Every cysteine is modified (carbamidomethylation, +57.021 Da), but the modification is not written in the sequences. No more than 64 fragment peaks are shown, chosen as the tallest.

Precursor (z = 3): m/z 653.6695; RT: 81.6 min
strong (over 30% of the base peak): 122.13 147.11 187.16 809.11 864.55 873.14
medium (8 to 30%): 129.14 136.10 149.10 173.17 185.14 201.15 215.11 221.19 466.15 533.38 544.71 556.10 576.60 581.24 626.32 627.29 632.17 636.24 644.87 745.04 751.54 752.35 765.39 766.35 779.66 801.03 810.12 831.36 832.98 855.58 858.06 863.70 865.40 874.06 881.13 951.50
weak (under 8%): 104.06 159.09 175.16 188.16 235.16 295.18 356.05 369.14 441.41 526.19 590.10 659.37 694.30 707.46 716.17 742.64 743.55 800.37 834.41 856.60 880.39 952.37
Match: TLQDAQTLHSVAIDSGFR (99%)
Mods: none | Molecular formula: C84H135N25O29 | Monoisotopic mass: 1957.9858 Da | Precursor mass error: +0.5 ppm | Intensity explained: 39% | Source protein: tRNA wybutosine-synthesizing protein 3 homolog (Tyw3, Q8BSA9) | Order not shown by the fragments: T1-L2, A5-L8, S15-F17
Identified fragments:
y1	175.16
a2	187.16
b2	215.11
y4	466.15
y10(2+)	544.71
y5	581.24
y6	694.30
y14(2+)	751.54
y7	765.39
y15(2+)	809.11
y8	864.55
y8 isotope	865.40
y16(2+)	873.14
y9	951.50
y9 isotope	952.37

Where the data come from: The biological source of the sample is Mus musculus. Sample conditions: material: foetal testis; time: embryonic day 16.5; genotype: wild type; treatment: benzonase; extract: anti-HA immunoprecipitation. Proteolysis: trypsin. Measured on Orbitrap Fusion Lumos (HCD). Fragment m/z values are accurate only to about 0.5.